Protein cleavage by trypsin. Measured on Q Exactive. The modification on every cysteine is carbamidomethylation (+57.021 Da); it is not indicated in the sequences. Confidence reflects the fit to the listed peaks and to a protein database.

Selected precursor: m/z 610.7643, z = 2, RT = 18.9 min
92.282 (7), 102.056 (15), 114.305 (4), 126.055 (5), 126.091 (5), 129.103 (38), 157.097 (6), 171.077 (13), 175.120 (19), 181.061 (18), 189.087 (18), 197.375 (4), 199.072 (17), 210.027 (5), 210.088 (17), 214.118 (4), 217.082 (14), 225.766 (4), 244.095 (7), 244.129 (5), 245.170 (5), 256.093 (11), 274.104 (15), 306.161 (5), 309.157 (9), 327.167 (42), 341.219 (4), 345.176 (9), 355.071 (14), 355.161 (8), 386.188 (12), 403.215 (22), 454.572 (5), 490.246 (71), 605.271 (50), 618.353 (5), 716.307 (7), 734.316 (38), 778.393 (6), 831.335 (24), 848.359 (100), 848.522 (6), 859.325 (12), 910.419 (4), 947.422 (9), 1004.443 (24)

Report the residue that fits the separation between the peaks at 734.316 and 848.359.
Measured gap 114.043 versus residue mass 114.043: a match to asparagine (N).

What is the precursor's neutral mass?
Evaluating 2 × (m/z − 1.00728) gives 1219.514 Da.

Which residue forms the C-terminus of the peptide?
The residue is arginine (R).

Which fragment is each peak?
175.120	y1 +R
306.161	y2 +M
403.215	y3 +P
490.246	y4 +S
605.271	y5 +D
734.316	y6 +E
848.359	y7 +N
947.422	y8 +V
1004.443	y9 +G
217.082	b2 +ES
274.104	b3 +G
386.188	y3-NH3
716.307	y6-H2O
831.335	y7-NH3
199.072	b2-H2O
256.093	b3-H2O
355.161	b4-H2O
102.056	a1
189.087	a2
129.103	internal GV-CO
157.097	internal GV
214.118	internal VN
244.095	internal NE
244.129	internal SGV

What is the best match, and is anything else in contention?
ESGVNEDSPMR (very strong, 99%)

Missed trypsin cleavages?
No site was missed.

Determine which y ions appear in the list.
y1, y2, y3, y4, y5, y6, y7, y8 and y9.